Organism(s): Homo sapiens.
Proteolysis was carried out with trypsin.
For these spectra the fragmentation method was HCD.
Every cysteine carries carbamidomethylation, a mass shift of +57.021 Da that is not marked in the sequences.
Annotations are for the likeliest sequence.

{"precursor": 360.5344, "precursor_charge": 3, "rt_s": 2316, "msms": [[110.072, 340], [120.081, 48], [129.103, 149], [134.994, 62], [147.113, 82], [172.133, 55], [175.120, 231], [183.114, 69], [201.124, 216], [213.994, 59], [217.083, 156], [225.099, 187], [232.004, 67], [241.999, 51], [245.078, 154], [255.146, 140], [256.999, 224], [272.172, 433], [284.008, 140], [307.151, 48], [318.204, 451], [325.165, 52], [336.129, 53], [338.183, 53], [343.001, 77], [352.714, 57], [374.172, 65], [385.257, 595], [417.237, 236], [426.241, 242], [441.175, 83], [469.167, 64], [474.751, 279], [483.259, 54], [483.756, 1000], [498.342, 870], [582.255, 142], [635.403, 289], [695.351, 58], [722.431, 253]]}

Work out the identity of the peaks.
immonium H at 110.072; y1+ at 175.120; a2+ at 201.124; int ES at 217.083; int SH at 225.099; int N[+0.9840]E at 245.078; y2-NH3+ at 255.146; y2+ at 272.172; y5++ at 318.204; int SHL at 338.183; y6-H2O++ at 352.714; y3+ at 385.257; y7-H2O++ at 417.237; y7++ at 426.241; int N[+0.9840]ESH at 469.167; y8-H2O++ at 474.751; y8++ at 483.756; y4+ at 498.342; b5+ at 582.255; y5+ at 635.403; y6+ at 722.431

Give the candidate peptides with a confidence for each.
LN[+0.9840]ESHLLPR
ID confidence: confident, 99%